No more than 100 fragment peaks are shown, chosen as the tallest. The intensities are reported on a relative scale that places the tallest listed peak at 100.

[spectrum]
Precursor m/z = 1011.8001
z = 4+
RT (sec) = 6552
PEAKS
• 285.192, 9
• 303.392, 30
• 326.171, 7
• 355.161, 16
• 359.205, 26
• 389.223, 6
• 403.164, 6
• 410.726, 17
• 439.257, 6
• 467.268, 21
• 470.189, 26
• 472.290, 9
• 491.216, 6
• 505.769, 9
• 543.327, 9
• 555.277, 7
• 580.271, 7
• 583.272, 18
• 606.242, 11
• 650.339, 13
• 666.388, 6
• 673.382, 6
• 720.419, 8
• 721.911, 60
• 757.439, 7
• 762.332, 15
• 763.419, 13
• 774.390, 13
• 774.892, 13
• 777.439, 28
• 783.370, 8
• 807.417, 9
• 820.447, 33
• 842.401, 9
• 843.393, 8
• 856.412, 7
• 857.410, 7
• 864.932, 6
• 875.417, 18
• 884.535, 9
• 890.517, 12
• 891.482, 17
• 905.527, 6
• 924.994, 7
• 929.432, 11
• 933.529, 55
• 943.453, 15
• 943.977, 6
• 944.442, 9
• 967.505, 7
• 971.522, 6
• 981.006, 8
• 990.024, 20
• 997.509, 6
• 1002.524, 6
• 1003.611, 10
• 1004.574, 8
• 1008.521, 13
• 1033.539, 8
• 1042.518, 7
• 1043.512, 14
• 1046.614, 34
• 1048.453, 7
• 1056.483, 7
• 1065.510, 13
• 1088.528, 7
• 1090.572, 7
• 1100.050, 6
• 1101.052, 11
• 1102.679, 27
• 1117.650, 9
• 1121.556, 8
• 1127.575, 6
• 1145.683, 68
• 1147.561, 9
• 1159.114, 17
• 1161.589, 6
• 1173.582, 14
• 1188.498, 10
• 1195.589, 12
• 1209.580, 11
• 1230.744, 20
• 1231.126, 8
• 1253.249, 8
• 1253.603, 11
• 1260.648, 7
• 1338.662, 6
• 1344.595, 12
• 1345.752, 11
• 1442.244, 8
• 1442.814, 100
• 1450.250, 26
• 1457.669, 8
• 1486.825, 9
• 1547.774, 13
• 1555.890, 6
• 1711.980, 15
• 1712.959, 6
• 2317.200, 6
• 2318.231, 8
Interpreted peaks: 359.21 [y3 +PSR] | 472.29 [y4 +I] | 543.33 [y5 +A] | 777.44 [y7 +PH] | 389.22 [y7++] | 891.48 [y8 +N] | 1004.57 [y9 +I] | 1117.65 [y10 +I] | 1230.74 [y11 +L] | 1345.75 [y12 +D] | 673.38 [y12++] | 1442.81 [y13 +P] | 721.91 [y13++] | 1555.89 [y14 +I] | 1711.98 [y16 +GV] | 1159.11 [y21++] | 1450.25 [y26++] | 650.34 [b6] | 763.42 [b7 +I] | 820.45 [b8 +G] | 410.73 [b8++] | 933.53 [b9 +L] | 467.27 [b9++] | 1046.61 [b10 +I] | 1145.68 [b11 +V] | 326.17 [int DLP] | 355.16 [int PQE] | 439.26 [int IPDL] | 470.19 [int PQED] | 491.22 [int PYTE] | 583.27 [int PQEDL] | 606.24 [int PYTED] | 666.39 [int PDLIIN]
Assignment: HGQK[Carbamyl]GVIGLIVPQEDLPYTEDGVIPDLIINPHAIPSR
Match confidence: likely
Also possible: [Carbamyl]-HGQKGVIGLIVPQEDLPYTEDGVIPDLIINPHAIPSR (unlikely)
The fragments leave the site open.
Precursor neutral mass: 4043.171 Da

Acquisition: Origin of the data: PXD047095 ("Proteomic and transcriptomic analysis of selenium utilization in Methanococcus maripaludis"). The sample was obtained from Methanococcus maripaludis. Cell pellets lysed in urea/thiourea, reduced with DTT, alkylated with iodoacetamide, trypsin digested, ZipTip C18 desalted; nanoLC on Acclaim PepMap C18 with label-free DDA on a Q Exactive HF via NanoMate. The digesting enzyme was trypsin. Fragmentation = HCD.